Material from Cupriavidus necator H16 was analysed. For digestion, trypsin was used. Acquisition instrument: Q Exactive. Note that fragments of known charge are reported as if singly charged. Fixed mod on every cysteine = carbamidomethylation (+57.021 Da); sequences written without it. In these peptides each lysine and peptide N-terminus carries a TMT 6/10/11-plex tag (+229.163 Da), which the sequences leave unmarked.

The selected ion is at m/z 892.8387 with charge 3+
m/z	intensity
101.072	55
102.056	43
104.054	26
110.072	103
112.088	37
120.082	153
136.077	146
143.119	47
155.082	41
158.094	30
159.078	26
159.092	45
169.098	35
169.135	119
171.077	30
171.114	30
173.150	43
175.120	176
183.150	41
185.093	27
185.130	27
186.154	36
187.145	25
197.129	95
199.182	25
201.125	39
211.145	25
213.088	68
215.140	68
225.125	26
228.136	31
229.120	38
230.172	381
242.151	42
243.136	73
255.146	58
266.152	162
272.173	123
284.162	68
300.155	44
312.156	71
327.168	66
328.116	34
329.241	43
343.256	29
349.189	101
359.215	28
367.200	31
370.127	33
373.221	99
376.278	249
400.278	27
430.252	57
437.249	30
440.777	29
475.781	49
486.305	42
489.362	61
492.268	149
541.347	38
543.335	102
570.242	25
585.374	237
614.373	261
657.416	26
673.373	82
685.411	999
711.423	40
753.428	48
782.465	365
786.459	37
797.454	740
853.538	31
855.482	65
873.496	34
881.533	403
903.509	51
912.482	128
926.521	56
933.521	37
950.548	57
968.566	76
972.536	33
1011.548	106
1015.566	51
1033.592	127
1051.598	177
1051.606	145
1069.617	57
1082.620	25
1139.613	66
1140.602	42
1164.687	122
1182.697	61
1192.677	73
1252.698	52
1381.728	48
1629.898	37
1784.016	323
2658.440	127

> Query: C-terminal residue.
The residue is arginine (R).

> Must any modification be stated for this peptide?
Nope.

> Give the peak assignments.
175.120	y1
272.173	y2
373.221	y3
486.305	y4
585.374	y5
797.454	y7
912.482	y8
1011.548	y9
1139.613	y10
1252.698	y11
1381.728	y12
359.215	b1
430.252	b2
543.335	b3
614.373	b4
685.411	b5
782.465	b6
881.533	b7
968.566	b8
1069.617	b9
1182.697	b10
158.094	y1-NH3
255.146	y2-NH3
950.548	b8-H2O
1051.598	b9-H2O
1164.687	b10-H2O
657.416	a5
853.538	a7
169.098	internal AP
169.135	internal PV-CO
185.093	internal DP-CO
185.130	internal AL
187.145	internal TL-CO
197.129	internal PV
213.088	internal DP
215.140	internal TL
225.125	internal IE-H2O
228.136	internal QV
242.151	internal IQ
243.136	internal IE
266.152	internal PVS-H2O
284.162	internal PVS
312.156	internal VDP
328.116	internal DPD
101.072	Q immonium
102.056	E immonium
112.088	R-NH3 immonium
230.172	intact tag

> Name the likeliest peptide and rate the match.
{"EALAAPVSTLIEIQVDPDVITPR": "very strong, 99%"}

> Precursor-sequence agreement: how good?
m/z (calc) = 892.8389; error = -0.2 ppm.

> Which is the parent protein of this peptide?
Acetolactate synthase large subunit (H16_A2231, Q0K9J3), residues 539 to 561.

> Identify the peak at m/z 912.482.
m/z 912.482 is labelled y8, which refers to the last 8 residues (DPDVITPR), charge 1+.

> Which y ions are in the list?
y1, y2, y3, y4, y5, y7, y8, y9, y10, y11 and y12.